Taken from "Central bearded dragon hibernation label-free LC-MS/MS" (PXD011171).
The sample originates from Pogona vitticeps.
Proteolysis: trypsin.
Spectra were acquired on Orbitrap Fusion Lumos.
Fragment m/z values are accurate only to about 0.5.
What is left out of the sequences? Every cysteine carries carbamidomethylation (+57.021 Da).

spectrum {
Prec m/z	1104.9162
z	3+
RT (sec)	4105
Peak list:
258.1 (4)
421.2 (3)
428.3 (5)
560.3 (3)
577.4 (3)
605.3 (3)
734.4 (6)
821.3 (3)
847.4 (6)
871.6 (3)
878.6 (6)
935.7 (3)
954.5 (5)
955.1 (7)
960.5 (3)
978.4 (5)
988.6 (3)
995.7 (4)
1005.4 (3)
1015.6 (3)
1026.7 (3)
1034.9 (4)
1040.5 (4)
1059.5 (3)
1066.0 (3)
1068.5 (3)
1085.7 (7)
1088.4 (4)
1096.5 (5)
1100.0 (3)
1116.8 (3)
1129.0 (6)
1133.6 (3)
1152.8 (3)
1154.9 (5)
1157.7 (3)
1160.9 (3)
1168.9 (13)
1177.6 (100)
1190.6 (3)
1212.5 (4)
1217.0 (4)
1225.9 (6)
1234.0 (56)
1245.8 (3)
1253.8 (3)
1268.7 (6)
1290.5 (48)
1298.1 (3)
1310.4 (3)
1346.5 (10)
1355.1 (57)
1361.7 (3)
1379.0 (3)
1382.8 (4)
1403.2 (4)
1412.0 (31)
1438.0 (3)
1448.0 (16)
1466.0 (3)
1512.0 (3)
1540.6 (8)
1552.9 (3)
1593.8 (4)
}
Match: AYGEALEIIPSTLAENAGLNPISTVTELRNR (very likely, 90%)
Mods: none; Theoretical neutral mass: 3311.7361 Da; Matched intensity: 60%; Bonds covered: 7 of 30; Organism: Pogona vitticeps; Observed mass: 3311.727 Da
Peak labels: 1177.6: y22^2, 1355.1: y25^2, 1234.0: y23^2, 1290.5: y24^2, 1168.9: y22-NH3^2, 1346.5: y25-NH3^2, 1268.7: y11-NH3, 734.4: b7, 847.4: b8, 428.3: y3-NH3, 1382.8: y12-NH3, 605.3: b6, 421.2: b4, 960.5: b9, 1245.8: b12, 1552.9: y14-NH3, 988.6: y8